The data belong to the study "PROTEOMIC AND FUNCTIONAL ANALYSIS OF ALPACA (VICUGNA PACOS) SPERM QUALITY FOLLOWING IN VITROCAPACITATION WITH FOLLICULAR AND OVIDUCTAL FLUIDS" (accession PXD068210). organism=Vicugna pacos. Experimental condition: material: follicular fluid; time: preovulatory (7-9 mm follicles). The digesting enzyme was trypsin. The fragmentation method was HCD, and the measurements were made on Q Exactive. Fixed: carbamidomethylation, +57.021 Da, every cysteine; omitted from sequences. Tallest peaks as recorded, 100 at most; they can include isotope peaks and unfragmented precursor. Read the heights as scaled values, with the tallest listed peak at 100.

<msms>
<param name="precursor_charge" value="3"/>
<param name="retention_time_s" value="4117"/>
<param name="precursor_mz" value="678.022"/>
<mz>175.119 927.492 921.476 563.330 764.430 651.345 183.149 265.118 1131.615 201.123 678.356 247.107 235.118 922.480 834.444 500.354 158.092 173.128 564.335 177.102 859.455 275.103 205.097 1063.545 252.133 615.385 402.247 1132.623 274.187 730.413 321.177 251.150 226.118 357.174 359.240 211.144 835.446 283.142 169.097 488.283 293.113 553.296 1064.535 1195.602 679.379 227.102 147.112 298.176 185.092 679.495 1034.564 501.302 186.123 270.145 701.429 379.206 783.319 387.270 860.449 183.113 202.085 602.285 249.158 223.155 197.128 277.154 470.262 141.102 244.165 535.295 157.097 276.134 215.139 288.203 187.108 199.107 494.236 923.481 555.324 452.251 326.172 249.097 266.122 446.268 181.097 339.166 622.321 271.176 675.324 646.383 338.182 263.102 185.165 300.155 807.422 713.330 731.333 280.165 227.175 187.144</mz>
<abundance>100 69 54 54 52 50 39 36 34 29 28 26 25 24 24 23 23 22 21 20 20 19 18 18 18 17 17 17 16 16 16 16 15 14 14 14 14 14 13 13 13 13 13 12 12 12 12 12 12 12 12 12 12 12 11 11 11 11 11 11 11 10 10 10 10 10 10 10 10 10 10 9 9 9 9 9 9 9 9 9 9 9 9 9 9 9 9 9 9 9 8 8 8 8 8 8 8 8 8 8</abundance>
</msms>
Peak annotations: y1 +R = 175.119; y2 +L = 288.203; y4 +FQ = 563.330; y7 +GVD = 834.444; y8 +S = 921.476; y9 +L = 1034.564; y10 +P = 1131.615; b2 +SP = 185.092; b4 +AT = 357.174; b5 +L = 470.262; b7 +TC = 731.333; y1-NH3 = 158.092; y2-NH3 = 271.176; b4-H2O = 339.166; b5-H2O = 452.251; b6-H2O = 553.296; b7-H2O = 713.330; a2 = 157.097; internal-PAT-H2O = 252.133; internal-PAT = 270.145; internal-PLS-H2O = 280.165; internal-PLS = 298.176; y4 isotope = 564.335; y7 isotope = 835.446; y8 isotope = 922.480; y8 2nd isotope = 923.481; y10 isotope = 1132.623
Plausible peptides:
- SPATLTCVAPLSGVDFQLR - 99%
Mods: only the fixed ones
Molecular formula: C89H146N24O28S
Monoisotopic mass: 2031.0459 Da
Cleavages seen: 11 of 18
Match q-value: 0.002
From protein: Alpha-1B-glycoprotein isoform X1 (A1BG, A0A6J0B390)
Residues: 227-245
Taxon: Vicugna pacos
Termini: one end was not made by the enzyme
Residues the ladder does not order: S1-P2, A3-T4, T6-C7, V8-A9, G13-D15, F16-Q17